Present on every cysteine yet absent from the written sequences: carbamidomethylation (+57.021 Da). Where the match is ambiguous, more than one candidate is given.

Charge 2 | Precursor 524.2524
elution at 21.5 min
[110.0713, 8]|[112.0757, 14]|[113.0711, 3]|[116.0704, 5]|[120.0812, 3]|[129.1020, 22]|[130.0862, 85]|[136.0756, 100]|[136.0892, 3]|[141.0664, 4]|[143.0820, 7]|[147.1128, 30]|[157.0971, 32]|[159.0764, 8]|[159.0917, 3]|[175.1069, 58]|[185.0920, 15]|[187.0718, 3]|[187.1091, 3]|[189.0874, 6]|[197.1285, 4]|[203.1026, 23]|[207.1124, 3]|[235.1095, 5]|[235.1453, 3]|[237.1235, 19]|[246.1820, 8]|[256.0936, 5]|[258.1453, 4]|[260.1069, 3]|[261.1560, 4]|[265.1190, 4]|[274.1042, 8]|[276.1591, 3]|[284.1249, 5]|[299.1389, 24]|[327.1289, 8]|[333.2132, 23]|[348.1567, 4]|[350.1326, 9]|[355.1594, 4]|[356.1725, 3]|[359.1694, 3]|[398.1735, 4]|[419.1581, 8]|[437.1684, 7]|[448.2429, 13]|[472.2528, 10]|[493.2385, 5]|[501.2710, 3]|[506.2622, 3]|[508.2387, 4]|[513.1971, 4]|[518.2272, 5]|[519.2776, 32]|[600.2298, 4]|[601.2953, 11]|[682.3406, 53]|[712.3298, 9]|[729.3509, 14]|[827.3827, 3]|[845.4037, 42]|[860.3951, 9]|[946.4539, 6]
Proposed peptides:
- TTYYADSVK - 99%
Chemical formula: C47H70N10O17
Calculated monoisotopic mass: 1046.4920 Da
Mass error: -1.7 ppm
Matched intensity: 71%
Bond coverage: 8 of 8
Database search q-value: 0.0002
Measured neutral mass: 1046.490 Da
Order taken from the database: none
Identified fragments: 136.0756 -> imm. Y, 130.0862 -> y1-NH3, 175.1069 -> a2, 682.3406 -> y6, 845.4037 -> y7, 519.2776 -> y5, 147.1128 -> y1, 333.2132 -> y3, 203.1026 -> b2, 129.1020 -> y1-H2O, 237.1235 -> internal TY-CO, 185.0920 -> b2-H2O, 448.2429 -> y4, 350.1326 -> internal YAD, 246.1820 -> y2, 274.1042 -> internal ADS, 159.0764 -> internal AD-CO, 437.1684 -> internal YADS, 946.4539 -> y8, 256.0936 -> internal ADS-H2O, 235.1095 -> internal YA, 265.1190 -> internal TY, 398.1735 -> internal YYA, 513.1971 -> internal YYAD, 348.1567 -> b3-H2O, 501.2710 -> y5-H2O, 207.1124 -> internal YA-CO, 187.0718 -> internal AD, 187.1091 -> internal SV

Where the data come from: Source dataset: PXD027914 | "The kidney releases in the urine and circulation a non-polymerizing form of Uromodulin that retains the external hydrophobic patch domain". Sampled organism(s): Homo sapiens. Cleaved with trypsin. Fragmentation: HCD.